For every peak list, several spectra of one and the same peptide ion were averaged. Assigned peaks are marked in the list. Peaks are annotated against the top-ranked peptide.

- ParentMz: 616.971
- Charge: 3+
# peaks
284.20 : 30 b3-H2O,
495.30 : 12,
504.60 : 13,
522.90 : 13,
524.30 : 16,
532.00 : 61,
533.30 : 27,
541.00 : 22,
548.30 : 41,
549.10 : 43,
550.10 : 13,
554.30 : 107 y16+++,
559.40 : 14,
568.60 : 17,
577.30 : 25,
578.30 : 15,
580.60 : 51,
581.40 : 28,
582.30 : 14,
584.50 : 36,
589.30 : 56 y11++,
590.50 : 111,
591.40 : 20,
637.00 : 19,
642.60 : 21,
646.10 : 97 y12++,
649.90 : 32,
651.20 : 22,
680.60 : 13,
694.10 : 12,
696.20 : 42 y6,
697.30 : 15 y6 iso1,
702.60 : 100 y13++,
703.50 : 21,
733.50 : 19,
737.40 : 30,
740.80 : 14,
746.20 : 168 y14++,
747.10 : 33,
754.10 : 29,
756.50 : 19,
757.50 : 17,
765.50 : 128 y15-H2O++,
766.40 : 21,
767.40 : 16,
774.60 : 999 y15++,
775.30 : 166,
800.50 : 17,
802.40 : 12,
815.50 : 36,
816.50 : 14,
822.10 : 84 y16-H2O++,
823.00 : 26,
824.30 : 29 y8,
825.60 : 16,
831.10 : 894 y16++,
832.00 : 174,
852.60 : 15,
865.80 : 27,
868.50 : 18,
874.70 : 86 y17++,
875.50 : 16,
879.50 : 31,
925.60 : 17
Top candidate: TSLGSLLDHTGAFGESEK - firm, 99%
Modified residues: none
Molecular formula: C79H125N21O30
Matched intensity: 65%
Bonds covered: 9 of 17
Organism: Escherichia coli
Order taken from the database: D8-T10, G11-A12, F13-K18

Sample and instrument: Organism: Escherichia coli. Which fragmentation method? CID. Expect fragment mass errors of up to 0.5 m/z.